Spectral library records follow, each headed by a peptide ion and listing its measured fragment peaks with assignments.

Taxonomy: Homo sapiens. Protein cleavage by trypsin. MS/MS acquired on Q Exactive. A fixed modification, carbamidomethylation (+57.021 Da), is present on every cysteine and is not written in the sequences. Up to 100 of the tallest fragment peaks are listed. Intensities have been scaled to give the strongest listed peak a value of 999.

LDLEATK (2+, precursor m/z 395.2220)
101.0714	51	?
101.1077	52	K immonium
102.0554	74	E immonium
115.0869	135	?
129.1025	999	y1-H2O
130.0865	303	y1-NH3
141.1022	48	?
143.0815	50	?
145.0971	70	int(AT-CO)
147.1129	584	y1
155.0816	45	int(AT-H2O)
156.1018	51	?
157.1336	95	?
173.0921	189	int(AT)
173.1286	186	?
175.1192	84	?
183.0765	56	int(EA-H2O)
183.1131	470	?
187.1080	66	?
201.0871	64	int(EA)
201.1235	986	a2
212.1031	79	?
212.1390	46	?
215.1390	180	int(LE-CO)
217.1338	28	?
226.1551	53	?
229.1184	683	b2
230.1498	203	y2-H2O
243.1339	319	int(LE)
244.1657	231	?
248.1605	666	y2
284.1253	82	int(EAT-H2O)
301.1874	115	y3-H2O
302.1344	51	int(EAT)
314.1714	106	int(LEA)
319.1978	608	y3
340.1506	46	int(DLE-H2O)
358.1609	314	int(DLE)
429.1978	89	int(DLEA)
430.2295	152	y4-H2O
445.2021	44	?
448.2402	271	y4
547.2993	271	?
561.3254	304	y5
658.3412	51	y6-H2O
676.3507	405	y6
Conf.: 99%